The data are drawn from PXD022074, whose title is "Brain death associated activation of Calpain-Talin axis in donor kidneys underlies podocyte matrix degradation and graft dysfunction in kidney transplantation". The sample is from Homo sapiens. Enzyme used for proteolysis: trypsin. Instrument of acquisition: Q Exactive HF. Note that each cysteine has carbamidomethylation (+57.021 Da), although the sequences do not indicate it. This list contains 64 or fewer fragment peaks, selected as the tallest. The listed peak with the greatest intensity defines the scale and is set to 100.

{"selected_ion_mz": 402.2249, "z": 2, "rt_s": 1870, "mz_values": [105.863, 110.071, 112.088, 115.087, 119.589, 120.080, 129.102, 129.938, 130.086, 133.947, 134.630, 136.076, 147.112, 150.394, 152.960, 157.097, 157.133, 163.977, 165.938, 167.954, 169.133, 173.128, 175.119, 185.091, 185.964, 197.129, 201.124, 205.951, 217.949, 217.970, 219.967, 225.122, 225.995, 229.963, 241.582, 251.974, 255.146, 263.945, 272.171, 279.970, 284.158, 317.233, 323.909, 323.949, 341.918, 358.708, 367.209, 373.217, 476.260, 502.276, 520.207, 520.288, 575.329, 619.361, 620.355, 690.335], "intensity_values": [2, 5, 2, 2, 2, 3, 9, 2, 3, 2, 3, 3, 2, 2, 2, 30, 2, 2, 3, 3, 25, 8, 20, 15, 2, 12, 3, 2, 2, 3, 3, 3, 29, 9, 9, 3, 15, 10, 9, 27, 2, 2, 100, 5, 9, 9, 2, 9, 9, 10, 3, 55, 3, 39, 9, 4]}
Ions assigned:
175.119	y1
272.171	y2
373.217	y3
520.288	y4
619.361	y5
358.708	y6 2+
185.091	b2
284.158	b3
255.146	y2-NH3
502.276	y4-H2O
157.097	a2
112.088	immonium R-NH3
120.080	immonium F
Proposed peptide: SPVFTPR
Confidence: almost certain, 99%
Formula: C37H58N10O10; Precursor mass error: +1.9 ppm; Intensity explained: 39%; Backbone bonds with an ion: 6 of 6; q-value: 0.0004; Protein: Isoform 3 of Guanine nucleotide exchange factor VAV2 (VAV2, P52735-3); Residues: 771-777; Species: Homo sapiens